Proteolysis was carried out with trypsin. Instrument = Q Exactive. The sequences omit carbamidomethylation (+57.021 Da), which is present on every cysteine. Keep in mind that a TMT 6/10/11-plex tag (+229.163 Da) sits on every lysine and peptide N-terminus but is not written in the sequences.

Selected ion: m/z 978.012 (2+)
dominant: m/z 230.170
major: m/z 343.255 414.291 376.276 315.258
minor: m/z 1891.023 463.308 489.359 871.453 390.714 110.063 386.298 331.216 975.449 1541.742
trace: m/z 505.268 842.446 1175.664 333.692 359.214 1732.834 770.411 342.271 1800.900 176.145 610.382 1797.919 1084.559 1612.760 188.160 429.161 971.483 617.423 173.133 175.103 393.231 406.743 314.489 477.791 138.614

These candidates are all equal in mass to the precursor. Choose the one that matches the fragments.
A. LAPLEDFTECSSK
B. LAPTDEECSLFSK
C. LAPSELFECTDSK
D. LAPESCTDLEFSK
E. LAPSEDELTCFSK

Option E. Series b and y, matched ions: 6 for A, 7 for B, 6 for C, 7 for D and 12 for E.

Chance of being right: 0.99
Peak identities:
230.170  tag ion
343.255  b1
414.291  b2
376.276  y1
315.258  a1
463.308  y2
871.453  y5
386.298  a2
1541.742  y11
842.446  b6
770.411  y4
610.382  y3
1084.559  b8
1612.760  y12
429.161  internal-PSED
971.483  b7